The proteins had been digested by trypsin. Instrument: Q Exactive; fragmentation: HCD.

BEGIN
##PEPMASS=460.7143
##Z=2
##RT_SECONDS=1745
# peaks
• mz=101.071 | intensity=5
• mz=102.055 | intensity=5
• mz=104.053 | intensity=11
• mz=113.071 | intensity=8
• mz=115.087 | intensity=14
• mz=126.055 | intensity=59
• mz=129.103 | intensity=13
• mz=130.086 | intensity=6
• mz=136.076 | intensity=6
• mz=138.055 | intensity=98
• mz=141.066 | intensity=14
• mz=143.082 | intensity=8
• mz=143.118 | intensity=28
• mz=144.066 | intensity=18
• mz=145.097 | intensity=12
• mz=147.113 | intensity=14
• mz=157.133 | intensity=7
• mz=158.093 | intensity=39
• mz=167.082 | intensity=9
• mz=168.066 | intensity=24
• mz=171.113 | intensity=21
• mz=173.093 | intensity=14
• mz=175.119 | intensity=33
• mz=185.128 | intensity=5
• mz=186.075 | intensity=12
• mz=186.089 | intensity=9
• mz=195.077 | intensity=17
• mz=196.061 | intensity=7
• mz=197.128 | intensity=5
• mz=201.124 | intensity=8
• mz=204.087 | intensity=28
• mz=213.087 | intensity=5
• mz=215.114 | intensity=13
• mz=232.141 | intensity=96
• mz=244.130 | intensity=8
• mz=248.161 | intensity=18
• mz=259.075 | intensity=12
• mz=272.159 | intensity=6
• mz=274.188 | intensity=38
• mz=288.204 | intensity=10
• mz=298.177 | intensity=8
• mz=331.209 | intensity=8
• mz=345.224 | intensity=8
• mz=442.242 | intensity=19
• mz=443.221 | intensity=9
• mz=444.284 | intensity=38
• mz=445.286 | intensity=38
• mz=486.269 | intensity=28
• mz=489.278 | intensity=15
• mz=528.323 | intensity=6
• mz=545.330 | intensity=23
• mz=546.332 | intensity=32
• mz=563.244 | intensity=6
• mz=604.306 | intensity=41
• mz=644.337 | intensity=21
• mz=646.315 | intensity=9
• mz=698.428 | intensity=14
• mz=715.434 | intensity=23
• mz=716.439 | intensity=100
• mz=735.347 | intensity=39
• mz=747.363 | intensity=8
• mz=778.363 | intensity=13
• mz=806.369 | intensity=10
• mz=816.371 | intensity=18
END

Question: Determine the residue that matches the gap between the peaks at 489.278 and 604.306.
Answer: Gap: 115.028 | Match: aspartate (D) | Residue mass: 115.027

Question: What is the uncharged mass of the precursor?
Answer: 919.414 Da, calculated as (m/z − 1.00728) × 2.

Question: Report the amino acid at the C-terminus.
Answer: R, arginine.

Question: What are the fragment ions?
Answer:
* 175.119 = y1 +R
* 274.188 = y2 +V
* 489.278 = y4 +NT
* 604.306 = y5 +D
* 735.347 = y6 +M
* 186.089 = b2 +NA
* 158.093 = a2
* 104.053 = M immonium

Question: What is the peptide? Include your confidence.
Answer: NAMDNTVR
Posterior probability: 0.99
Could also be: none

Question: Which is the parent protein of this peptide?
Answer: U5 small nuclear ribonucleoprotein 40 kDa protein (SNRNP40, Q96DI7, Homo sapiens), residues 253 to 260; the same sequence is also encoded elsewhere (other genes: 9).

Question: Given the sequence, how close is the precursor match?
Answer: The deviation from the calculated m/z of 460.7164 is -4.5 ppm.